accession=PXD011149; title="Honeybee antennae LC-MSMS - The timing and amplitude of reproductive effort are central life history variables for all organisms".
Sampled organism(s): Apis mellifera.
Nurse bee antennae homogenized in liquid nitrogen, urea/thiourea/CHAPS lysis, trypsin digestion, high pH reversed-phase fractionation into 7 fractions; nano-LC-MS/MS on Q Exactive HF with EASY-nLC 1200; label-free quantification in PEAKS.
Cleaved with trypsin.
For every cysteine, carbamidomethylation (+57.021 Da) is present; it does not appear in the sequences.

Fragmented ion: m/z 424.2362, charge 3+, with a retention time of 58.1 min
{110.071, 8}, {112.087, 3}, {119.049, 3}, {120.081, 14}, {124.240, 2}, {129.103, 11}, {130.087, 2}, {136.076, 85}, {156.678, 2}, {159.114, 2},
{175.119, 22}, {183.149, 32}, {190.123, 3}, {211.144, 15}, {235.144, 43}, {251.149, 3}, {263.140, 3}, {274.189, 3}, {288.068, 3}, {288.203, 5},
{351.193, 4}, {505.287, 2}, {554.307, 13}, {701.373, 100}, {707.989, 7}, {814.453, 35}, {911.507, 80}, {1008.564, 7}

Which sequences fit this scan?
1. YVPPIFEHLR (0.99)

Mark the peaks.
701.373 = y5; 136.076 = Y immonium; 911.507 = y7; 235.144 = a2; 814.453 = y6; 183.149 = int(PI-CO); 175.119 = y1; 211.144 = int(PI); 120.081 = F immonium; 554.307 = y4; 110.071 = H immonium; 1008.564 = y8; 288.203 = y2; 351.193 = y5²⁺; 251.149 = int(HL); 112.087 = R-NH3 immonium; 263.140 = b2

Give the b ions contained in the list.
b2.

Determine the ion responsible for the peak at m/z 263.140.
m/z 263.140 represents b2, namely the first 2 residues (YV), charge 1+.